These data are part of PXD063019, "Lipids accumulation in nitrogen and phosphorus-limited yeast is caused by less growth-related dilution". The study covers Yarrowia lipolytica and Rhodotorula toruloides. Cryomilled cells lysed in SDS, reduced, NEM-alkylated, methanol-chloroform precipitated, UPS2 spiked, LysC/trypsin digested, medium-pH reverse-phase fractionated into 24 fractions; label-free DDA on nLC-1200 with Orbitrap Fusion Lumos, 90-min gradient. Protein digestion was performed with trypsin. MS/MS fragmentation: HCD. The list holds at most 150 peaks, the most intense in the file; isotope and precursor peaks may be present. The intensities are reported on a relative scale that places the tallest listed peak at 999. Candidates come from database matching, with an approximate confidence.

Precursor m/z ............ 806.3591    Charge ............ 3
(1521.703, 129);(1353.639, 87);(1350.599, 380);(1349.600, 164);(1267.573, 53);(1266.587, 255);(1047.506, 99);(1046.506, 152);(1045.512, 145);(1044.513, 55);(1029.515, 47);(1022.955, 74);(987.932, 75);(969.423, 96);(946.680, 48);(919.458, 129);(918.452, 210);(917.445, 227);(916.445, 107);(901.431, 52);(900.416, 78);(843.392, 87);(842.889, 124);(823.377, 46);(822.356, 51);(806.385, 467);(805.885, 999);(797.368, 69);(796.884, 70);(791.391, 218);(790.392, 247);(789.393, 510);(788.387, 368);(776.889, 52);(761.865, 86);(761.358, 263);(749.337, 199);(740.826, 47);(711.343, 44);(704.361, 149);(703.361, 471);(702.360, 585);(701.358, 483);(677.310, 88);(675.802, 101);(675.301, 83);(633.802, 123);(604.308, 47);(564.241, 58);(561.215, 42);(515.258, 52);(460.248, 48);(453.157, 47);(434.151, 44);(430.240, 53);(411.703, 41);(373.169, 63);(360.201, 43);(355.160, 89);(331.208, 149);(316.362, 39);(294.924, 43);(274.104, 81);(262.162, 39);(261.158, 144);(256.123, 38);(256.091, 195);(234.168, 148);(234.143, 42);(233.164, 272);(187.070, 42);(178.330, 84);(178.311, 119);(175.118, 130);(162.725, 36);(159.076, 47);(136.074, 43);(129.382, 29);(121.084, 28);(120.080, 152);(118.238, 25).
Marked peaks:
175.118  y1
430.240  y4
969.423  y8
1266.587  y11
633.802  y11^2
1353.639  y12
677.310  y12^2
1521.703  y14
761.358  y14^2
842.889  y15^2
900.416  y16^2
1022.955  y19^2
187.070  b2
274.104  b3
373.169  b4
1349.600  b14
256.091  b3-H2O
355.160  b4-H2O
159.076  a2
136.074  imm. Y
761.865  y14^2 isotope
843.392  y15^2 isotope
Top hit: DASVASSDYPASPTVC[Nethylmaleimide]SSHAPSR, probability 99%
Calculated monoisotopic mass: 2416.0601 Da | Mass error: -1.9 ppm | Share of listed intensity explained: 21% | Cleavages seen: 12 of 22 | Residues the ladder does not order: D1-A2, A5-S7, P10-A11, P13-T14, C16-H19, A20-S22